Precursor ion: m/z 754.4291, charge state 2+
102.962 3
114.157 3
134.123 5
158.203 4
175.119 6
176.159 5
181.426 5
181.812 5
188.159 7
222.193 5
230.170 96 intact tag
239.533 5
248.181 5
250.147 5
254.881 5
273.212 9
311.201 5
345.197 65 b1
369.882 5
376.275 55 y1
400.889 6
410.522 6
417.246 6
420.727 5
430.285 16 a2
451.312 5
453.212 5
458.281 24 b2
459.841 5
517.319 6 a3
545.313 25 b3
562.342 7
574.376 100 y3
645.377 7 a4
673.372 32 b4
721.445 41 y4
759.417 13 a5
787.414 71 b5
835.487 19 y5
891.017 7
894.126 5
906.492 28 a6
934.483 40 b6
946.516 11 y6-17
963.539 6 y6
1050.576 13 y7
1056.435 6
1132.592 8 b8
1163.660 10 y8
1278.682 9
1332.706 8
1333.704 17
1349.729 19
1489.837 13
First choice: (+229.16)-DLSQNFPTK(+229.16)
Est. probability: 0.99
Runners-up: none close
Mods: a TMT 6/10/11-plex tag on the N-terminus and a TMT 6/10/11-plex tag on K9; Theoretical neutral mass: 1506.8448 Da; Precursor mass error: -0.8 ppm; Matched intensity: 76%; Neutral mass: 1506.844 Da; Order not shown by the fragments: P7-T8

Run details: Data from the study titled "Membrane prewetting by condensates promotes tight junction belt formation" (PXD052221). The specimen is from Canis lupus familiaris. Sample details: strain: MDCK-II. The proteins were cleaved with trypsin. Which instrument? Orbitrap Fusion Lumos.